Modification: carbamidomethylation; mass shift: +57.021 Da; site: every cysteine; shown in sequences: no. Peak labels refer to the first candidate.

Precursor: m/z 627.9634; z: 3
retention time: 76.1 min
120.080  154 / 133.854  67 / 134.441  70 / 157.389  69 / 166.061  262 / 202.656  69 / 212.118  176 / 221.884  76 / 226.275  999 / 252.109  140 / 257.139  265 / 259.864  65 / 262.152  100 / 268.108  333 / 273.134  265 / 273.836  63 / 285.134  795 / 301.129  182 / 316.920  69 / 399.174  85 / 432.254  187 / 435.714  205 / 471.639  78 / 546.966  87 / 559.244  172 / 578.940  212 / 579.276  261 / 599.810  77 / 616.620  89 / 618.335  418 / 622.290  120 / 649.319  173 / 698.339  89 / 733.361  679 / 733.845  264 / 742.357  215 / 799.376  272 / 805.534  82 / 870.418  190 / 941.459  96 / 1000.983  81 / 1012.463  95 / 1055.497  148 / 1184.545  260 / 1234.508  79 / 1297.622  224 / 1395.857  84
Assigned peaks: y_2 (262.152) | y_4 (432.254) | y_5 (618.335) | y_6 (733.361) | y_7 (870.418) | y_7 2+ (435.714) | y_8 (941.459) | y_9 (1055.497) | y_10 (1184.545) | y_11 (1297.622) | y_11 2+ (649.319) | y_12 2+ (742.357) | y_13 2+ (799.376) | y_14 3+ (578.940) | b_2 (285.134) | b_3 (399.174) | b_5 (698.339) | b_8 (1012.463) | y_12-NH3 2+ (733.845) | a_2 (257.139) | prec-NH3 3+ (622.290) | int(HN) (252.109) | int(NW-CO) (273.134) | int(NW) (301.129) | imm(F) (120.080) | y_14 3+ M+1 (579.276)
Candidate: FHNWLENAHDWAVSR [confident]
Modifications: none
Precursor error: -1.2 ppm
Explained intensity: 66%
Cleavages seen: 12 of 14
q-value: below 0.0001
From protein: isoleucine--tRNA ligase (CHLRE_16g651750v5, A8J9F3)
Location: 468-482
Species: Chlamydomonas reinhardtii

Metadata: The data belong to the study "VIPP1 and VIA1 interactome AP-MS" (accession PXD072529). Organisms in this study: Synechocystis sp. PCC 6803 and Chlamydomonas reinhardtii. Digitonin lysis, anti-VIPP1 (Protein A Dynabeads) or anti-FLAG M2 immunoprecipitation, SDS-PAGE, in-gel reduction, alkylation and trypsin digestion; nano-LC C18 with Orbitrap Exploris 480 FAIMS DDA or Orbitrap Astral DIA. The digestion used trypsin. The data were collected using HCD fragmentation.